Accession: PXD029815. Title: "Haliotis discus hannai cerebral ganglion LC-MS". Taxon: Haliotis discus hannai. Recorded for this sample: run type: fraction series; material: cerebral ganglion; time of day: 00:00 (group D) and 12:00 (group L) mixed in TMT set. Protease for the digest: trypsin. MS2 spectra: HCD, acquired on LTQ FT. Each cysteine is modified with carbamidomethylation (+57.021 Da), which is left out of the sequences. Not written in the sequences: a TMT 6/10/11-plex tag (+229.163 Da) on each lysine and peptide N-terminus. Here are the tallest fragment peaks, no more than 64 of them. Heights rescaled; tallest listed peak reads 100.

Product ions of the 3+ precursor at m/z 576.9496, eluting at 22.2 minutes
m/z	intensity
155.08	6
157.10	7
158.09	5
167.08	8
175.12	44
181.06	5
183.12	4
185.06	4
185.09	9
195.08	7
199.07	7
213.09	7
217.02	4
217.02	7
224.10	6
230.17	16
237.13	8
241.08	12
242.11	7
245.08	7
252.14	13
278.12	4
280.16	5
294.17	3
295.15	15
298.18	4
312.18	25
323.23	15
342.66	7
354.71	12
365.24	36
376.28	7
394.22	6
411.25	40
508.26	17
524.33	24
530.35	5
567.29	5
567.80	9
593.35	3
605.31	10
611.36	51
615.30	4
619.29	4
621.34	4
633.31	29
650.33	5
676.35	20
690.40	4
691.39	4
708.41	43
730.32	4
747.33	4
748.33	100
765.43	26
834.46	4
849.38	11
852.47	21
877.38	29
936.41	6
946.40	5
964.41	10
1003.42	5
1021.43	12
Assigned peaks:
- int GP, 155.08
- int PS-28, 157.10
- y1-17, 158.09
- int PS-18, 167.08
- y1, 175.12
- int PS, 185.09
- int SGP-18, 224.10
- tag ion, 230.17
- int VH, 237.13
- int SGP, 242.11
- int DE, 245.08
- int PSI-18, 280.16
- y2-18, 294.17
- y2-17, 295.15
- int PSI, 298.18
- y2, 312.18
- y6^2, 354.71
- y3-17, 394.22
- y3, 411.25
- y4, 524.33
- y5-18, 593.35
- a3, 605.31
- y5, 611.36
- b3-18, 615.30
- b3, 633.31
- y6-18, 690.40
- y6-17, 691.39
- y6, 708.41
- b4-18, 730.32
- b4, 748.33
- y7, 765.43
- y8-18, 834.46
- a5, 849.38
- y8, 852.47
- b5, 877.38
- a6, 936.41
- b6-18, 946.40
- b6, 964.41
- b7-18, 1003.42
- b7, 1021.43
Peptide call: Q(-17.03)EYDESGPSIVHR
Estimated confidence: 70%
Not ruled out: none